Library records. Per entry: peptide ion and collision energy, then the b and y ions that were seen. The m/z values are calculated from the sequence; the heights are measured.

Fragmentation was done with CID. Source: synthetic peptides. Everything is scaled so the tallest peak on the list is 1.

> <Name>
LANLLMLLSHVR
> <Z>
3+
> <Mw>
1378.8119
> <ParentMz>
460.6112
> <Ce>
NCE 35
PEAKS
175.119; 0.01 = y1
185.128; 0.07 = b2
206.127; 0.01 = y3++
249.643; 0.01 = y4++
274.187; 0.01 = y2
299.171; 0.02 = b3
306.185; 0.02 = y5++
362.727; 0.02 = y6++
411.246; 0.01 = y3
412.255; 0.03 = b4
428.247; 0.07 = y7++
484.789; 0.16 = y8++
498.278; 0.03 = y4
525.340; 0.01 = b5
541.331; 0.09 = y9++
553.823; 0.01 = b10++
598.353; 1.00 = y10++
611.362; 0.02 = y5
633.871; 0.16 = y11++
656.380; 0.01 = b6
724.446; 0.01 = y6
769.464; 0.01 = b7
855.487; 0.01 = y7
882.548; 0.01 = b8
968.571; 0.01 = y8
969.580; 0.01 = b9
1106.639; 0.01 = b10

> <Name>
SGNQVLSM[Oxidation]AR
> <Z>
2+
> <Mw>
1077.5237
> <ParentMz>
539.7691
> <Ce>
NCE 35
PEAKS
175.119; 0.05 = y1
246.156; 0.12 = y2
259.104; 0.05 = b3
297.157; 0.01 = y5++
387.162; 0.16 = b4
393.191; 0.16 = y3
410.721; 0.04 = y7++
467.742; 0.18 = y8++
480.223; 0.64 = y4
486.231; 0.42 = b5
496.253; 0.02 = y9++
593.308; 1.00 = y5
599.315; 0.23 = b6
686.347; 0.04 = b7
692.376; 0.37 = y6
820.435; 0.12 = y7
833.382; 0.08 = b8
904.419; 0.06 = b9
934.477; 0.01 = y8
991.499; 0.01 = y9

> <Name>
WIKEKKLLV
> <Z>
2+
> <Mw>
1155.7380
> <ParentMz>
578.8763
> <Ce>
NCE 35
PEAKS
231.170; 0.03 = y2
279.158; 0.47 = b4++
300.171; 1.00 = b2
343.205; 0.01 = b5++
344.254; 0.01 = y3
365.247; 0.05 = y6++
407.253; 0.01 = b6++
428.266; 0.02 = b3
429.295; 0.13 = y7++
463.795; 0.08 = b7++
472.349; 0.04 = y4
485.837; 0.23 = y8++
520.337; 0.50 = b8++
600.444; 0.03 = y5
685.403; 0.01 = b5
729.487; 0.03 = y6
813.498; 0.02 = b6
857.582; 0.11 = y7
926.582; 0.03 = b7
970.666; 0.01 = y8
1039.666; 0.01 = b8

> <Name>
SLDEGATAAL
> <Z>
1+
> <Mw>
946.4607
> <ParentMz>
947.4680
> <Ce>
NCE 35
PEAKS
316.150; 0.01 = b3
375.224; 0.01 = y4
445.193; 0.01 = b4
446.261; 0.02 = y5
502.214; 0.01 = b5
503.282; 0.04 = y6
573.251; 0.11 = b6
632.325; 0.04 = y7
674.299; 0.18 = b7
745.336; 0.67 = b8
747.352; 0.08 = y8
816.373; 1.00 = b9
860.436; 0.02 = y9

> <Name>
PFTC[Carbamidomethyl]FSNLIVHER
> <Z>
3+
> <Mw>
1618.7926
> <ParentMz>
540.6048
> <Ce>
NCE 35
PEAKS
175.119; 0.07 = y1
221.114; 0.09 = y3++
245.128; 0.12 = b2
270.648; 0.14 = y4++
304.162; 0.09 = y2
327.190; 0.12 = y5++
346.176; 0.03 = b3
383.732; 0.04 = y6++
441.220; 0.47 = y3
484.270; 0.21 = y8++
506.207; 0.12 = b4
540.289; 0.03 = y4
557.804; 0.06 = y9++
637.819; 0.15 = y10++
653.275; 0.37 = b5
653.373; 0.37 = y5
658.826; 0.02 = b11++
688.343; 1.00 = y11++
723.348; 0.04 = b12++
740.307; 0.01 = b6
761.877; 0.34 = y12++
766.457; 0.07 = y6
854.350; 0.13 = b7
880.500; 0.04 = y7
967.434; 0.19 = b8
967.532; 0.19 = y8
1080.518; 0.02 = b9
1114.600; 0.01 = y9
1179.587; 0.02 = b10

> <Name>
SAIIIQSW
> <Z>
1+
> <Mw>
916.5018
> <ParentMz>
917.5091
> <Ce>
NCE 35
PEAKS
272.160; 0.07 = b3
292.129; 0.02 = y2
385.245; 0.42 = b4
420.188; 0.17 = y3
498.329; 0.55 = b5
533.272; 0.20 = y4
626.387; 0.47 = b6
646.356; 0.15 = y5
713.419; 1.00 = b7
759.440; 0.08 = y6
830.477; 0.01 = y7

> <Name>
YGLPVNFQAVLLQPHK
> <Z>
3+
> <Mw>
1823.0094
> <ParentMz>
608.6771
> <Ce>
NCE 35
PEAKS
221.092; 0.05 = b2
284.172; 0.01 = y2
311.687; 0.01 = y5++
334.176; 0.07 = b3
368.229; 0.01 = y6++
381.224; 0.02 = y3
417.763; 0.01 = y7++
431.229; 0.01 = b4
453.282; 0.01 = y8++
509.283; 0.01 = y4
517.311; 0.01 = y9++
530.297; 0.01 = b5
590.846; 0.01 = y10++
622.367; 0.01 = y5
644.340; 0.01 = b6
647.867; 0.02 = y11++
697.401; 0.02 = y12++
735.451; 0.01 = y6
745.928; 1.00 = y13++
791.409; 0.01 = b7
802.470; 0.05 = y14++
830.980; 0.06 = y15++
834.520; 0.01 = y7
905.557; 0.01 = y8
919.467; 0.01 = b8
990.504; 0.01 = b9
1033.615; 0.01 = y9
1089.573; 0.01 = b10
1180.684; 0.01 = y10
1202.657; 0.01 = b11
1294.727; 0.01 = y11
1315.741; 0.01 = b12
1443.799; 0.01 = b13

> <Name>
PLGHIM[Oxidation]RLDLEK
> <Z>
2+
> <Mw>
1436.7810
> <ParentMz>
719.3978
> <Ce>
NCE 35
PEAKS
211.144; 0.02 = b2
268.166; 0.05 = b3
276.155; 0.10 = y2
333.176; 0.04 = b6++
387.229; 0.04 = y6++
389.239; 0.67 = y3
405.224; 0.16 = b4
411.226; 0.03 = b7++
467.768; 0.05 = b8++
504.266; 0.17 = y4
517.289; 0.10 = y8++
518.309; 0.22 = b5
525.282; 0.29 = b9++
581.824; 0.48 = b10++
614.329; 0.93 = y10++
617.350; 0.09 = y5
646.345; 1.00 = b11++
665.344; 0.25 = b6
670.871; 0.25 = y11++
773.452; 0.08 = y6
821.445; 0.07 = b7
920.487; 0.24 = y7
934.529; 0.11 = b8
1033.571; 0.14 = y8
1049.556; 0.73 = b9
1162.640; 0.25 = b10
1170.630; 0.03 = y9
1227.651; 0.17 = y10
1291.683; 0.19 = b11
1340.735; 0.02 = y11

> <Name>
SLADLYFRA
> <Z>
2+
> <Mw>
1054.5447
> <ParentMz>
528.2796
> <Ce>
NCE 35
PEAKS
201.123; 0.29 = b2
246.156; 0.10 = y2
272.160; 0.11 = b3
335.190; 0.01 = y5++
387.187; 0.14 = b4
392.703; 0.01 = y6++
393.224; 0.40 = y3
428.222; 0.04 = y7++
483.756; 1.00 = b8++
500.271; 0.35 = b5
556.288; 0.79 = y4
663.335; 0.19 = b6
669.372; 0.23 = y5
784.399; 0.35 = y6
810.403; 0.07 = b7
855.436; 0.85 = y7
966.504; 0.01 = b8
968.520; 0.01 = y8

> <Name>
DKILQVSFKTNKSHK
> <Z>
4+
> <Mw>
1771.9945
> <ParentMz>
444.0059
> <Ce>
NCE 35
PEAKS
147.113; 0.03 = y1
167.104; 0.01 = y4+++
179.110; 0.01 = b3++
186.106; 0.01 = y3++
205.119; 0.01 = y5+++
244.129; 0.06 = b2
250.153; 0.01 = y4++
281.500; 0.01 = y7+++
284.172; 0.01 = y2
299.682; 0.19 = b5++
307.174; 0.01 = y5++
330.522; 0.01 = y8+++
349.216; 0.05 = b6++
353.878; 0.15 = b9+++
357.213; 0.08 = b3
359.533; 0.09 = y9+++
371.204; 0.04 = y3
387.561; 0.03 = b10+++
392.732; 0.13 = b7++
421.746; 0.06 = y7++
435.242; 1.00 = y11+++
466.266; 0.03 = b8++
468.273; 0.10 = b12+++
470.297; 0.12 = b4
472.937; 0.09 = y12+++
495.280; 0.15 = y8++
497.284; 0.01 = b13+++
499.299; 0.06 = y4
510.631; 0.28 = y13+++
530.313; 0.32 = b9++
538.796; 0.84 = y9++
542.970; 0.23 = b14+++
553.330; 0.03 = y14+++
588.330; 0.35 = y10++
598.356; 0.25 = b5
613.342; 0.01 = y5
637.859; 0.02 = b11++
652.359; 0.07 = y11++
697.424; 0.05 = b6
708.902; 0.02 = y12++
714.389; 0.02 = y6
745.422; 0.01 = b13++
765.444; 0.01 = y13++
784.456; 0.01 = b7
842.484; 0.01 = y7
931.525; 0.01 = b8
989.553; 0.01 = y8
1160.667; 0.01 = b10

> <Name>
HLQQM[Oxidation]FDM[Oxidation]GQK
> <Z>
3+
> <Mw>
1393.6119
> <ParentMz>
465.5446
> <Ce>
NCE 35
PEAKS
138.089; 0.01 = y2++
147.113; 0.03 = y1
190.108; 0.01 = b3++
240.118; 0.04 = y4++
251.150; 0.03 = b2
254.137; 0.07 = b4++
275.171; 0.01 = y2
297.631; 0.03 = y5++
327.655; 0.80 = b5++
332.193; 0.05 = y3
371.165; 0.09 = y6++
379.209; 0.07 = b3
401.189; 0.06 = b6++
444.683; 1.00 = y7++
479.228; 0.10 = y4
507.267; 0.26 = b4
508.712; 0.11 = y8++
532.220; 0.11 = b8++
560.731; 0.05 = b9++
572.742; 0.01 = y9++
594.255; 0.36 = y5
624.760; 0.12 = b10++
629.284; 0.01 = y10++
654.303; 0.23 = b5
741.324; 0.44 = y6
801.371; 0.02 = b6
888.359; 0.04 = y7
916.398; 0.01 = b7
1120.455; 0.01 = b9